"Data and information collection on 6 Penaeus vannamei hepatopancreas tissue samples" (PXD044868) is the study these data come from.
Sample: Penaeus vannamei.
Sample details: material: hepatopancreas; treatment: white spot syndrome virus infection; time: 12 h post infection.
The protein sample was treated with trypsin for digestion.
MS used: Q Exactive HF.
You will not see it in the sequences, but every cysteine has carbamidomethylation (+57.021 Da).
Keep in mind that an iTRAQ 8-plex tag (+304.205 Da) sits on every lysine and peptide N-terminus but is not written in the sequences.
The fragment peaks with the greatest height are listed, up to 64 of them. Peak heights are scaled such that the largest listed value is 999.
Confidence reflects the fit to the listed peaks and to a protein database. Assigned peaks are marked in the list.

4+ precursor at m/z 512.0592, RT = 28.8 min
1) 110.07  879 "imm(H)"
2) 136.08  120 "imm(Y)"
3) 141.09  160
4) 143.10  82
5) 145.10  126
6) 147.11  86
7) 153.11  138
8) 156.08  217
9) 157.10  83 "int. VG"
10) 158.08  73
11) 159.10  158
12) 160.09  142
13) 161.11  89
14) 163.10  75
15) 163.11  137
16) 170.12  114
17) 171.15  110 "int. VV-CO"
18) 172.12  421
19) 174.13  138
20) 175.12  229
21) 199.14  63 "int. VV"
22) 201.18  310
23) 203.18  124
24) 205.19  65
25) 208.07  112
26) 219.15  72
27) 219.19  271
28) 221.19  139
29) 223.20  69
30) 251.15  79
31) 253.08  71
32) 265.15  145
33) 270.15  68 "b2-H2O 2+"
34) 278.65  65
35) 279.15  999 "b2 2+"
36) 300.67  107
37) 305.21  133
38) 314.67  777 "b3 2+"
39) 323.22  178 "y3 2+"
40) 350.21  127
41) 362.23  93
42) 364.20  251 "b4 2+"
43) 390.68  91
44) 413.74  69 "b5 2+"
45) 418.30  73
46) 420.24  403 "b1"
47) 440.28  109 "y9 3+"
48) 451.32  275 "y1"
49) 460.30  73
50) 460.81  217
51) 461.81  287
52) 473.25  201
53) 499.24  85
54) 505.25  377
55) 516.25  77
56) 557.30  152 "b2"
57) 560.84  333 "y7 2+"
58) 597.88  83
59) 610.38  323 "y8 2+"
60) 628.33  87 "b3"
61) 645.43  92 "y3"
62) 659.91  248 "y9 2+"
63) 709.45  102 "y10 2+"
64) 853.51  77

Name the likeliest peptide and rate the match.
DHAVVVGVYRPPK
Match probability: 0.99

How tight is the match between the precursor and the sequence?
The theoretical m/z is 512.0584, which gives an error of +1.7 ppm.